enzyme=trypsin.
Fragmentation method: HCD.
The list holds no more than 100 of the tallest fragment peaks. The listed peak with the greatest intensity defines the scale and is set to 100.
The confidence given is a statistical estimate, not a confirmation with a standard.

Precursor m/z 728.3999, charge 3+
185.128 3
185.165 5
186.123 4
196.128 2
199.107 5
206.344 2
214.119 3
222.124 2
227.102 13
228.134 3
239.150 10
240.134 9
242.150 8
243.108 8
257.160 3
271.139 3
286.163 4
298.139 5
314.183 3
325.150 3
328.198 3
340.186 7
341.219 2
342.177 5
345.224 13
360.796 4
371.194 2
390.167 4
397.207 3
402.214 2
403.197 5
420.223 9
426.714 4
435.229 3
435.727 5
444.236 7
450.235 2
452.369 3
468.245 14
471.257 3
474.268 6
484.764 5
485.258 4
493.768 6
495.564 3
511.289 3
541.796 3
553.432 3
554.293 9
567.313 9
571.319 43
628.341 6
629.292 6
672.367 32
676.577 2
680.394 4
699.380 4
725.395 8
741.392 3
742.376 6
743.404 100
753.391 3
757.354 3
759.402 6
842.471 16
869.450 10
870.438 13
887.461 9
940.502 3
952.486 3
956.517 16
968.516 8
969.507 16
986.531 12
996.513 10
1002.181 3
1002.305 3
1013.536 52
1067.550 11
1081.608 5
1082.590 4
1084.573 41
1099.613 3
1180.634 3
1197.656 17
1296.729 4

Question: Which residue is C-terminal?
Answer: R, arginine.

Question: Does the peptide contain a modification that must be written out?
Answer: Modifications to report: none.

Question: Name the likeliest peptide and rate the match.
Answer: {"QKYPELQVIAGNVATPEAVR": "99%"}

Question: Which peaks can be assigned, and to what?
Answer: y3+ (345.22), y4+ (474.27), y5+ (571.32), y5++ (286.16), y6+ (672.37), y7+ (743.40), y8+ (842.47), y9+ (956.52), y10+ (1013.54), y11+ (1084.57), y12+ (1197.66), y13+ (1296.73), b2+ (257.16), b3+ (420.22), b6+ (759.40), b7+ (887.46), b7++ (444.24), b8+ (986.53), b8++ (493.77), b9+ (1099.61), y3-NH3+ (328.20), y5-NH3+ (554.29), y7-H2O+ (725.40), y10-NH3+ (996.51), y11-NH3+ (1067.55), y12-NH3+ (1180.63), b2-H2O+ (239.15), b2-NH3+ (240.13), b3-H2O+ (402.21), b3-NH3+ (403.20), b5-NH3+ (629.29), b6-H2O+ (741.39), b6-NH3+ (742.38), b7-H2O+ (869.45), b7-NH3+ (870.44), b7-H2O++ (435.23), b8-H2O+ (968.52), b8-NH3+ (969.51), b8-H2O++ (484.76), b8-NH3++ (485.26), b9-H2O+ (1081.61), b9-NH3+ (1082.59), b9-NH3++ (541.80), int. IA (185.13), int. NV-CO (186.12), int. TP (199.11), int. NV (214.12), int. PE (227.10), int. QV (228.13), int. LQ (242.15), int. AGN (243.11), int. GNV (271.14), int. PEA (298.14), int. PEL (340.19), int. LQV (341.22), int. AGNV (342.18), int. ELQ (371.19), int. YPE (390.17), int. PEAV (397.21), int. PELQ (468.25), int. PELQV (567.31), int. PELQVI (680.39)

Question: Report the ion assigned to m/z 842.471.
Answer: Peak m/z 842.471 -> y8+: the last 8 residues (VATPEAVR), charge 1+.

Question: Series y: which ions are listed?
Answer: y3, y4, y5, y6, y7, y8, y9, y10, y11, y12 and y13.